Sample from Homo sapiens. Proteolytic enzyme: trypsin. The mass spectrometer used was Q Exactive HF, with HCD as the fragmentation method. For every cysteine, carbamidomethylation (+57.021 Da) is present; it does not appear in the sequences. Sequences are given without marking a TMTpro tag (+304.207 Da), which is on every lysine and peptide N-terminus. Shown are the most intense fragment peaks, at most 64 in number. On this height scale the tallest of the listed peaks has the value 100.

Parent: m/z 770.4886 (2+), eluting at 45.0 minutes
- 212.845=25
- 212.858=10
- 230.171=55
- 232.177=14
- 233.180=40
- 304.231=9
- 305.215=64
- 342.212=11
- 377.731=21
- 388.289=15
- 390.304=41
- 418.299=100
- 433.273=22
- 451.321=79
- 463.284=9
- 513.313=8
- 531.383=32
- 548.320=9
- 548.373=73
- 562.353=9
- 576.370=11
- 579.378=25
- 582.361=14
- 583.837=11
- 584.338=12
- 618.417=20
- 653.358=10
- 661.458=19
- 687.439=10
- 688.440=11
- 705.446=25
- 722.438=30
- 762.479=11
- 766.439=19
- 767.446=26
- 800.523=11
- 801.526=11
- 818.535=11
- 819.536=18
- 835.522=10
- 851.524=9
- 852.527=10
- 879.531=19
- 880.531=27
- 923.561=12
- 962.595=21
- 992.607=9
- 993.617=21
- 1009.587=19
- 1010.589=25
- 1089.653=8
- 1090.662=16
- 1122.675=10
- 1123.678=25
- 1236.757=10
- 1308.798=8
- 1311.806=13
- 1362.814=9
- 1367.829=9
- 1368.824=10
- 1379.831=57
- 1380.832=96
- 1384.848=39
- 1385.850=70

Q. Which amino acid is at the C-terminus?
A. Lysine, K.

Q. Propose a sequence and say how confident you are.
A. IISSIE(+14.02)QK - very likely

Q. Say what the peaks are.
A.
305.215	cleaved tag
390.304	a1
418.299	b1
451.321	y1
531.383	b2
562.353	y2-NH3
579.378	y2
618.417	b3
687.439	b4-H2O
705.446	b4
722.438	y3
800.523	b5-H2O
801.526	b5-H2O+i
818.535	b5
835.522	y4
1009.587	y6
1089.653	b7
1122.675	y7

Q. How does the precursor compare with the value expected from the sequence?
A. Calculated m/z: 770.4837; error: +6.3 ppm.